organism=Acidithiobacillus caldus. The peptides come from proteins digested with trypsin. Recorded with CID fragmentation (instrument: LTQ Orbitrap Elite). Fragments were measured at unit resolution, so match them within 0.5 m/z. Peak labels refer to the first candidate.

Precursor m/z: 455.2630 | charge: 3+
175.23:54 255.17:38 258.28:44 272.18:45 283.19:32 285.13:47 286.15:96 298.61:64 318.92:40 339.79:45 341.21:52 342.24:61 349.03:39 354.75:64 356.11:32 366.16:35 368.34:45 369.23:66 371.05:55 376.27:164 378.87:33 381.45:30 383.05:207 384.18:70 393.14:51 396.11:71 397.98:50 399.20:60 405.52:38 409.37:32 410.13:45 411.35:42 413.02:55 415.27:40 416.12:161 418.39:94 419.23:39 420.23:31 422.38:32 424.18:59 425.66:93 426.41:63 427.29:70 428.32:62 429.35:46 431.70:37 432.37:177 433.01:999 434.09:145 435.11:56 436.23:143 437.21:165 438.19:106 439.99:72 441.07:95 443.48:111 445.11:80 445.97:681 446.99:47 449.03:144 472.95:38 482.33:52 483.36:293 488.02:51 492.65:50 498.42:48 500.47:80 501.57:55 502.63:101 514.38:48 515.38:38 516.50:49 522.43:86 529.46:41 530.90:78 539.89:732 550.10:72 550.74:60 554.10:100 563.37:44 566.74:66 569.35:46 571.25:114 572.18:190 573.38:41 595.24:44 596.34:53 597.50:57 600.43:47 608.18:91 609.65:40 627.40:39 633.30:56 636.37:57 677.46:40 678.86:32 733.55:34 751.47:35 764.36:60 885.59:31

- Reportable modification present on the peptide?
  No.

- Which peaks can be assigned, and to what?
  {"y4": 445.97, "y7": 751.47, "y7++": 376.27, "y8++": 433.01, "y9++": 483.36, "y10++": 539.89, "b3": 286.15, "b4": 399.20, "b5": 500.47, "y4 13C": 446.99}

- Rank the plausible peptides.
  DGILTIAPHGTLR
Reliability: firm, 99%
Also possible: n/a

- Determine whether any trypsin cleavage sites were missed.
  Zero.